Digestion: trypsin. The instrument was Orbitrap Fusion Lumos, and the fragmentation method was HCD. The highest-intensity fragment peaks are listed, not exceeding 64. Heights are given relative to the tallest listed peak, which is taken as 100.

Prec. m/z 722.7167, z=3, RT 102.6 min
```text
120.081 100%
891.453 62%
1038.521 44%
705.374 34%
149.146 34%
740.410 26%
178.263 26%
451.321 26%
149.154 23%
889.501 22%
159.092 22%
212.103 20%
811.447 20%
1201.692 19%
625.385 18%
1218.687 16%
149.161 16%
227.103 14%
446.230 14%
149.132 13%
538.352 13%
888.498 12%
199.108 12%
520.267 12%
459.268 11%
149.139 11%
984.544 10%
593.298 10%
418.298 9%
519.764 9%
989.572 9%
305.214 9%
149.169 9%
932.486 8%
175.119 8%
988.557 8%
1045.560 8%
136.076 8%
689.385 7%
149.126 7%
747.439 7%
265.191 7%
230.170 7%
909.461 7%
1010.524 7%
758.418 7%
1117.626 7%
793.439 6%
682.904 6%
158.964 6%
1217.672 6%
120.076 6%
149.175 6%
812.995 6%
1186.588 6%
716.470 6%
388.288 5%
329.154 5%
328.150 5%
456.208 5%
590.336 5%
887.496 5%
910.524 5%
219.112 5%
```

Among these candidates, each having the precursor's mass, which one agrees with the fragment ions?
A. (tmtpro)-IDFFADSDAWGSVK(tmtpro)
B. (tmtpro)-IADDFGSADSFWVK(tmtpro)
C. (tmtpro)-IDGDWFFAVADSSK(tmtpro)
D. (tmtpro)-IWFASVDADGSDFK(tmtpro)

C fits best. Ion matches (b and y): 2 for A, 3 for B, 10 for C and 2 for D.

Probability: 99%
Fragment annotation:
451.321	y1
538.352	y2
625.385	y3
740.410	y4
811.447	y5
910.524	y6
418.298	b1
705.374	b4
891.453	b5
1038.521	b6
793.439	y5-H2O
1010.524	a6
219.112	FA internal
120.081	F immonium
159.092	W immonium
305.214	cleaved tag